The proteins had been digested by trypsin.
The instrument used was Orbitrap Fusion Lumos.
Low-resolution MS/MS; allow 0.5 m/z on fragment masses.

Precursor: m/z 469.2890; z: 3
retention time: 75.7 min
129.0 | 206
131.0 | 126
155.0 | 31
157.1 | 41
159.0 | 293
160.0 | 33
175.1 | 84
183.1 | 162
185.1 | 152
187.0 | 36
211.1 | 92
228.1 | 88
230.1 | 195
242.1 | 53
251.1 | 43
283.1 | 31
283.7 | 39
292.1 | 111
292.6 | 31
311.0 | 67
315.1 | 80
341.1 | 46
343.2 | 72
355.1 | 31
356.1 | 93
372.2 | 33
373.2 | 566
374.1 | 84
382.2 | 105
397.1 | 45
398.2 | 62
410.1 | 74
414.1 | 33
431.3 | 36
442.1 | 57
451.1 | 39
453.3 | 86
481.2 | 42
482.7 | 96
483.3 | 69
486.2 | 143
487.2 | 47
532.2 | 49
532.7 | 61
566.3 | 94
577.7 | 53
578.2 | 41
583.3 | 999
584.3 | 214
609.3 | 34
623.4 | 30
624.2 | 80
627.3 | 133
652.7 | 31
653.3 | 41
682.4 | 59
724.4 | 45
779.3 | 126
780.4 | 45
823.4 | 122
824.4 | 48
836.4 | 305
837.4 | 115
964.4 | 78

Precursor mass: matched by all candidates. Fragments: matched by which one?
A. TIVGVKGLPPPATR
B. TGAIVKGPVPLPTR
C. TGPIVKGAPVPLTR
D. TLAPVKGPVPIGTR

The answer is B, TGAIVKGPVPLPTR. Ion types: b and y; matched: 3 for A, 22 for B, 9 for C and 5 for D.

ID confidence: 0.99
Assigned peaks:
131.0  a2
159.0  b2
175.1  y1
187.0  y3++
230.1  b3
292.1  y5++
315.1  a4
343.2  b4
355.1  y3-H2O
356.1  y3-NH3
373.2  y3
374.1  y3 iso1
442.1  b5
482.7  y9++
486.2  y4
487.2  y4 iso1
532.2  y10++
566.3  y5-NH3 or b12++
583.3  y5
584.3  y5 iso1
609.3  b7-H2O
624.2  y12++
627.3  b7
682.4  y6
724.4  b8
779.3  y7
780.4  y7 iso1
823.4  b9
824.4  b9 iso1
836.4  y8
837.4  y8 iso1
964.4  y9